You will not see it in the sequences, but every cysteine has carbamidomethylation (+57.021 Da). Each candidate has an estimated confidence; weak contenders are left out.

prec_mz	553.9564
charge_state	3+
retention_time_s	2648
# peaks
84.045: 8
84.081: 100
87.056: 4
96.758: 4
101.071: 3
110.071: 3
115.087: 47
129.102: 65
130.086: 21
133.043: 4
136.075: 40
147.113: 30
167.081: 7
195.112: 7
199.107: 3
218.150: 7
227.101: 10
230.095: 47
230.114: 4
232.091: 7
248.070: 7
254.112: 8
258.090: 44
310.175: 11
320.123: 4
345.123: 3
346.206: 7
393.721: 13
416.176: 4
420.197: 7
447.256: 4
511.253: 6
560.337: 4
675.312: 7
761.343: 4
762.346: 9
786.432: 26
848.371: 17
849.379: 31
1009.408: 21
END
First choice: KDGDKTTQPELTGAAK
ID confidence: probable, 90%
Competing matches: none
Formula: C69H118N20O27
Intensity explained: 47%
Backbone bonds with an ion: 8 of 15
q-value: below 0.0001
Source protein: Cytosol aminopeptidase (TRIADDRAFT_32578, B3SB51)
Neutral mass: 1658.847 Da
Fragment matches: 84.05 -> imm. E-H2O | 84.08 -> imm. K-NH3 | 101.07 -> imm. Q | 129.10 -> y1-H2O | 130.09 -> y1-NH3 | 147.11 -> y1 | 218.15 -> y2 | 227.10 -> b2-NH3 | 346.21 -> y4 | 393.72 -> y8++ | 416.18 -> b4 | 447.26 -> y5 | 511.25 -> y15+++ | 560.34 -> y6 | 786.43 -> y8

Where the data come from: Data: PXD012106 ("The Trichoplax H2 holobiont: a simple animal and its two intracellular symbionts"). Sample species: Trichoplax sp. H2. Conditions of this sample: material: whole animals. The proteins underwent trypsin digestion. MS instrument: Q Exactive | fragmentation: HCD.